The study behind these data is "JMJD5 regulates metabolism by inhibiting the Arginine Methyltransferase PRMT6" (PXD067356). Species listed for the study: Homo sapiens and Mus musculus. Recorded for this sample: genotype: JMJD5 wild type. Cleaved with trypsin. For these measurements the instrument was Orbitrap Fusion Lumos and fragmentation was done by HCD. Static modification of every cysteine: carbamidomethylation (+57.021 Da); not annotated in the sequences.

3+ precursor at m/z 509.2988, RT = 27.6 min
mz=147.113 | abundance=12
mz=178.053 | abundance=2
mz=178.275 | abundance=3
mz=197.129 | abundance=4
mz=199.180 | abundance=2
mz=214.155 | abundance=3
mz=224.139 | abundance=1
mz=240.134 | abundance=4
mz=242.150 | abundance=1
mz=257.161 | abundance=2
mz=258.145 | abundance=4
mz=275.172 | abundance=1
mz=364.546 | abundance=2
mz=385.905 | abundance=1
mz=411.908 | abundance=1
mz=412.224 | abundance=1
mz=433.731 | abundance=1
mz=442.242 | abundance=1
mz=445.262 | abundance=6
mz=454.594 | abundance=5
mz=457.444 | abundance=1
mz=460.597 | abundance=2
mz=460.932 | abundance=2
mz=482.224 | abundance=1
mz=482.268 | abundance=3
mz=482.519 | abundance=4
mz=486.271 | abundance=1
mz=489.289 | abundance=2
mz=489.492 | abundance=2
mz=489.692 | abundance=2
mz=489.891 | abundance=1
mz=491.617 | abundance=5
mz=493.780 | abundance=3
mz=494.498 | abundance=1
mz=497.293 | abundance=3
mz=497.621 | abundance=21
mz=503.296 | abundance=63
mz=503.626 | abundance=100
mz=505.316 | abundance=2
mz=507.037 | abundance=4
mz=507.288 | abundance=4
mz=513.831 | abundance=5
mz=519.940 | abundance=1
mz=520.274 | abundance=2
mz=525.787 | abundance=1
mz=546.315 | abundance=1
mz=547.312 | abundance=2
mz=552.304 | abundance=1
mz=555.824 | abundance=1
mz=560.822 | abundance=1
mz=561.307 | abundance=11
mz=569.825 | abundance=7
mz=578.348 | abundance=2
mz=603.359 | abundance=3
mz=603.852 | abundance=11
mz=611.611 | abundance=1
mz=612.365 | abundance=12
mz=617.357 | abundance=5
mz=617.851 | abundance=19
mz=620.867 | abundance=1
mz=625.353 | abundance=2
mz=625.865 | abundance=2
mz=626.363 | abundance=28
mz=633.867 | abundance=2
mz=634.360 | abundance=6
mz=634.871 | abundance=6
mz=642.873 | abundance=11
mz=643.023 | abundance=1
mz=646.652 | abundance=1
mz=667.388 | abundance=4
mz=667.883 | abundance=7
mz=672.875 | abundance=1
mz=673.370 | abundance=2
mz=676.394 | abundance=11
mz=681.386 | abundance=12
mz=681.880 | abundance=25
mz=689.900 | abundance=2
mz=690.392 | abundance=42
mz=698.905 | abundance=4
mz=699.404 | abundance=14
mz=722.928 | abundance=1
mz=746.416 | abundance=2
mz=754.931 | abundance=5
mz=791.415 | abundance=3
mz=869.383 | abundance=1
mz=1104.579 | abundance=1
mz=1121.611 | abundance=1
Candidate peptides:
1) QLEEARRLAALQK [very high, 99%]
PTMs: none; Chemical formula: C65H116N22O20; Theoretical neutral mass: 1524.8736 Da; Precursor mass error: +0.6 ppm; Cleavages seen: 7 of 12; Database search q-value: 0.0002
Annotation: [(147.113, "y1"), (214.155, "a2"), (224.139, "b2-H2O"), (242.150, "b2"), (257.161, "y2-H2O"), (258.145, "y2-NH3"), (275.172, "y2"), (385.905, "y10+++"), (433.731, "b7-NH3++"), (442.242, "b7++"), (482.224, "b4-H2O"), (503.296, "prec-H2O+++"), (503.626, "prec-NH3+++"), (505.316, "y9-NH3++"), (513.831, "y9++"), (525.787, "b9-NH3++"), (561.307, "b10-NH3++"), (569.825, "b10++"), (578.348, "y10++"), (617.357, "b11-H2O++"), (617.851, "b11-NH3++"), (626.363, "b11++"), (633.867, "y11-H2O++"), (634.360, "y11-NH3++"), (642.873, "y11++"), (681.386, "b12-H2O++"), (681.880, "b12-NH3++"), (690.392, "b12++"), (1121.611, "b10-NH3")]